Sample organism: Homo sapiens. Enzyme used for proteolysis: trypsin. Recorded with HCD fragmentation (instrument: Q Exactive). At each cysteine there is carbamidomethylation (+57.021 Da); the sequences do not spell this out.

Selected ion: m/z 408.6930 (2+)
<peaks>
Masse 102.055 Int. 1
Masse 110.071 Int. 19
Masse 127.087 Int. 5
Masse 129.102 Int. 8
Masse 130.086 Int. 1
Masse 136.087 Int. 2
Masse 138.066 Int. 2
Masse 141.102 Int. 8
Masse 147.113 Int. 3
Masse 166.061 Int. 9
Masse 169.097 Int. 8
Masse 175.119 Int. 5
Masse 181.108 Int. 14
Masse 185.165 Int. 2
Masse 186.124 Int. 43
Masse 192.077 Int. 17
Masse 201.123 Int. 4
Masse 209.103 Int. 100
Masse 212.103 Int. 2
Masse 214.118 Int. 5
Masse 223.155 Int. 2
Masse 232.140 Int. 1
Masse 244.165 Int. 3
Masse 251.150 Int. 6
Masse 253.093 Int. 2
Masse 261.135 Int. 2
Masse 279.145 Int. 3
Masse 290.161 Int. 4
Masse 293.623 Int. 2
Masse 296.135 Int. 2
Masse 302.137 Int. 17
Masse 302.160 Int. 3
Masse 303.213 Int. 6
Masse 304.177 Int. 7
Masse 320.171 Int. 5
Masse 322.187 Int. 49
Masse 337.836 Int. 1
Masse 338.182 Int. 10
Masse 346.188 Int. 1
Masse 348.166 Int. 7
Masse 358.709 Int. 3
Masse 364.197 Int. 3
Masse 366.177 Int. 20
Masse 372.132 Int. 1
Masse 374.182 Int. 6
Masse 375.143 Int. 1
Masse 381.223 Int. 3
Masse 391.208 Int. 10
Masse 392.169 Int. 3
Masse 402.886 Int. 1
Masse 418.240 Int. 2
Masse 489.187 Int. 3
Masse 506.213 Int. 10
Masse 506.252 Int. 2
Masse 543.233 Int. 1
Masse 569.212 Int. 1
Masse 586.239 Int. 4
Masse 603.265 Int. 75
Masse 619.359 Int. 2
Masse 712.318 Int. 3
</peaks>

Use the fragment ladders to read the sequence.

At charge 2+, a precursor m/z of 408.6930 gives a neutral mass of 815.371 Da.

Here is the y series, read from the C-terminus and starting from water plus a proton (19.018):
y1 175.119: +156.101 = R
y2 232.140: +57.021 = G
y3 392.169: +160.029 = C(+57.02)
y4 506.213: +114.044 = N
y5 603.265: +97.052 = P
Interval from the last y ion to the full peptide (MH+): 213.11 = possibly G + R, or N + V

That gives <213.11>PNCGR; these steps do not settle the rest.

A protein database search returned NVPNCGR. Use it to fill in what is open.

NV weighs 213.111, for the gap of 213.11.
Calculated mass 815.371 Da; observed 815.371 Da.

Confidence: high, 99%
Annotation: 175.119 y1 +R, 232.140 y2 +G, 392.169 y3 +C, 506.213 y4 +N, 603.265 y5 +P, 302.137 y5++, 214.118 b2 +NV, 375.143 y3-NH3, 489.187 y4-NH3, 586.239 y5-NH3, 293.623 y5-NH3++, 186.124 a2, 372.132 PNC internal